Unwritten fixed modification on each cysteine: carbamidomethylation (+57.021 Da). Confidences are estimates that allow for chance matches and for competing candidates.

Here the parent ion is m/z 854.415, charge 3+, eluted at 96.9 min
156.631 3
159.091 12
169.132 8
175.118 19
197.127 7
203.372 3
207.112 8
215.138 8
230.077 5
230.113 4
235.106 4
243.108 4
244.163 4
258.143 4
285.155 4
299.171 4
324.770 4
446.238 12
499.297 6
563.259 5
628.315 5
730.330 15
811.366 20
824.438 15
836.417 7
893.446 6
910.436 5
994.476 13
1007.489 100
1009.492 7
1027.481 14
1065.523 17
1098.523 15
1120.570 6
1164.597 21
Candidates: {"AYDQVVHDVATQNLPVTFCIDR": "90%"}
Formula: C112H173N31O36S
Calculated mass: 2560.2380 Da
Matched intensity: 55%
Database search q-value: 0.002
Observed mass: 2560.223 Da
Assigned peaks: 169.13 (internal-PV-CO), 175.12 (y1), 197.13 (internal-PV), 207.11 (a2), 230.11 (internal-TQ), 235.11 (b2), 243.11 (internal-QN), 563.26 (y4), 811.37 (y6), 910.44 (y7), 1007.49 (y8), 1027.48 (b9), 1098.52 (b10), 1120.57 (y9)

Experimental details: Material from Nitrospira marina Nb-295 was analysed. The sample: strain: Nb-295; material: cells. Proteins were digested with trypsin. The spectra were recorded on Q Exactive.